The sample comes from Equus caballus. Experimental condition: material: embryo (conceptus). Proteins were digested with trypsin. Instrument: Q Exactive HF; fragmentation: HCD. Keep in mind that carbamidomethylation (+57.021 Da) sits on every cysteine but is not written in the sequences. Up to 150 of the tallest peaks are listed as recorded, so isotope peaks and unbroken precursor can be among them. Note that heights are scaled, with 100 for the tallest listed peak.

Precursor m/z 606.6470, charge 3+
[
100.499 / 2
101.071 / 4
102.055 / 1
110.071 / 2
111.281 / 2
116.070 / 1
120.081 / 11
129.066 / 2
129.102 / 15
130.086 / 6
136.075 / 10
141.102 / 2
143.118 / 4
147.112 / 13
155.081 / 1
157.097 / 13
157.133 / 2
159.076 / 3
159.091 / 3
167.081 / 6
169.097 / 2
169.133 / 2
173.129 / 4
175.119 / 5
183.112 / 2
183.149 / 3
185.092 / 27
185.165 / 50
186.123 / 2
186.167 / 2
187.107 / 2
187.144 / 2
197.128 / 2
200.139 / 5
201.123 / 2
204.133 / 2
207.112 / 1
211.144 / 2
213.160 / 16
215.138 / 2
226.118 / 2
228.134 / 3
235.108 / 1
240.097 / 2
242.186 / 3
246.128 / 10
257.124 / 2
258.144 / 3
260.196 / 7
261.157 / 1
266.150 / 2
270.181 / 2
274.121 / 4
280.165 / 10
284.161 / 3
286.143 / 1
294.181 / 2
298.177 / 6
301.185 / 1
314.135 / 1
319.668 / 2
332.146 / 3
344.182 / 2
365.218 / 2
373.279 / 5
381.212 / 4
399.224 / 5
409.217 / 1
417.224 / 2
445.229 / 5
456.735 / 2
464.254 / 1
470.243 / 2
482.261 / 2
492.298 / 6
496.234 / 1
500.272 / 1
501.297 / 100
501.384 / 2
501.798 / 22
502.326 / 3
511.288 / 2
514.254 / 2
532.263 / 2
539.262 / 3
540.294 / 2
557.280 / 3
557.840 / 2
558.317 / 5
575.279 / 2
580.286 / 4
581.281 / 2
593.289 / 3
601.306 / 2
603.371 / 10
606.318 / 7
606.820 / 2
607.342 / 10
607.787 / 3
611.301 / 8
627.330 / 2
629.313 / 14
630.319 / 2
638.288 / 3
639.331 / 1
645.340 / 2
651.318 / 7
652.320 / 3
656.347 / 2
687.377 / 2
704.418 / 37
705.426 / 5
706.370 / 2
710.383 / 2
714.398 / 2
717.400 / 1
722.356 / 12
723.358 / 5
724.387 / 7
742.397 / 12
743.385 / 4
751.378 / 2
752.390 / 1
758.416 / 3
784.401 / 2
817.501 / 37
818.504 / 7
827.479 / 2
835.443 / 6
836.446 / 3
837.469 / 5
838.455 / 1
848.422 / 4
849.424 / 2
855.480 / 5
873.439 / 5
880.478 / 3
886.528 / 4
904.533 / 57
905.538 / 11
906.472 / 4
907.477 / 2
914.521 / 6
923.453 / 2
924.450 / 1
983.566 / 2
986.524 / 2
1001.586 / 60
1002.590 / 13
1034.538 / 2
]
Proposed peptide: (+43.01)-MVPVSVQQALAAYNQR (about even)
Fragment assignments: 175.119: y1, 417.224: y3, 580.286: y4, 651.318: y5, 722.356: y6, 835.443: y7, 906.472: y8, 1034.538: y9, 724.387: y13^2, 274.121: b2, 470.243: b4, 557.280: b5, 656.347: b6, 784.401: b7, 445.229: y8-NH3^2, 539.262: b5-H2O, 246.128: a2, 101.071: immonium Q, 136.075: immonium Y, 652.320: y5+i, 723.358: y6+i, 836.446: y7+i, 907.477: y8+i